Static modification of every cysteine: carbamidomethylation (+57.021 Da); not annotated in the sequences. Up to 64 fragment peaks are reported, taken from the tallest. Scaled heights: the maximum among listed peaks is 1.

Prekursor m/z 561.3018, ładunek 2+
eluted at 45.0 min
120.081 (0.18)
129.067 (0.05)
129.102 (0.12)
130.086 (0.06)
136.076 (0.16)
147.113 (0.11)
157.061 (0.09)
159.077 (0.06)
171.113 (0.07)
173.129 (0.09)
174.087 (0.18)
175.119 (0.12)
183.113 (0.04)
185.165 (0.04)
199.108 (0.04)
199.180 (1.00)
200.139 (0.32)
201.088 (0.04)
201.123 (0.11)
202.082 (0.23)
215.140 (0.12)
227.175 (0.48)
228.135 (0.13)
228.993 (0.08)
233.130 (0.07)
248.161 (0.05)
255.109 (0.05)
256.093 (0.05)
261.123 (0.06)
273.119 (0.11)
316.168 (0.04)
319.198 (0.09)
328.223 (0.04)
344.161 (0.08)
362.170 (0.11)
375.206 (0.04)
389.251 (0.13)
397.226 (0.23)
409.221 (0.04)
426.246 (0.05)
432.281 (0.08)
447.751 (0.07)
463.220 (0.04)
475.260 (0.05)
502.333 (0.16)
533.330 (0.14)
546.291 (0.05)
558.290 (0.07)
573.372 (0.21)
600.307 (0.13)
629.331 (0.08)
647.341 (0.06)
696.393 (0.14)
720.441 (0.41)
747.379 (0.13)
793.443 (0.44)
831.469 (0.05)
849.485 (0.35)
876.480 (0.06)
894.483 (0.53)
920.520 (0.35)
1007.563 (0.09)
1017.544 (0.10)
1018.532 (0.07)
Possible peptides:
- NSAEFAITIR (prob. 0.99)
Mods: none
Chemical formula: C49H80N14O16
Matched intensity: 29%
Bonds covered: 7 of 9
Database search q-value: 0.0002
Neutral mass: 1120.589 Da
Order not shown by the fragments: N1-S2, T8-I9
Explained peaks: 720.441 y6; 920.520 y8; 849.485 y7; 202.082 b2; 573.372 y5; 174.087 a2; 120.081 immonium F; 502.333 y4; 389.251 y3; 175.119 y1; 273.119 b3; 831.469 y7-H2O; 256.093 b3-NH3; 255.109 b3-H2O
Probable co-eluting peptide: IITPYTLATK/2 at m/z 560.83, with 147.113 y1; 227.175 b2; 248.161 y2; 319.198 y3; 328.223 b3; 432.281 y4; 533.330 y5; 696.393 y6; 793.443 y7

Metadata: Conditions of this sample: organism: Metallosphaera javensis and Candidatus Micrarchaeota ARM-1; material: whole cells; treatment: co-culture with symbiont ARM-1. Proteolytic enzyme: trypsin. MS instrument: Orbitrap Exploris 480 | fragmentation: HCD.